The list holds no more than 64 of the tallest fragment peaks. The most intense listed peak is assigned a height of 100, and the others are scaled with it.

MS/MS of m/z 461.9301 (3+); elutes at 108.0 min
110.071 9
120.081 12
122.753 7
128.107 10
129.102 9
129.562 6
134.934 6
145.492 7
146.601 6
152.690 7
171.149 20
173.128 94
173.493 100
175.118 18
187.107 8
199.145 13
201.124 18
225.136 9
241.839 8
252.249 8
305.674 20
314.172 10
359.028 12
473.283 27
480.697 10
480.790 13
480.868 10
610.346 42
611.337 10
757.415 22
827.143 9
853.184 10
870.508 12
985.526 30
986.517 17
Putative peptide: SIVVDLFHGQLR
ID confidence: 0.99
Monoisotopic mass: 1382.7670 Da; Precursor mass error: +1.0 ppm; Organism: Homo sapiens; Observed mass: 1382.768 Da
Matched peaks: 110.071 = imm. H, 120.081 = imm. F, 171.149 = internal VV-CO, 173.128 = a2, 175.118 = y1, 199.145 = internal VV, 201.124 = b2, 305.674 = y5^2, 314.172 = internal VVD, 473.283 = y4, 610.346 = y5, 757.415 = y6, 870.508 = y7, 985.526 = y8

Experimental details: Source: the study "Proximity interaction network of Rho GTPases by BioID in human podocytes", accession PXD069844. The biological material was derived from Homo sapiens. Recorded for this sample: material: immortalized podocytes, streptavidin pulldown. The digest was prepared with trypsin. Which instrument? Orbitrap Fusion.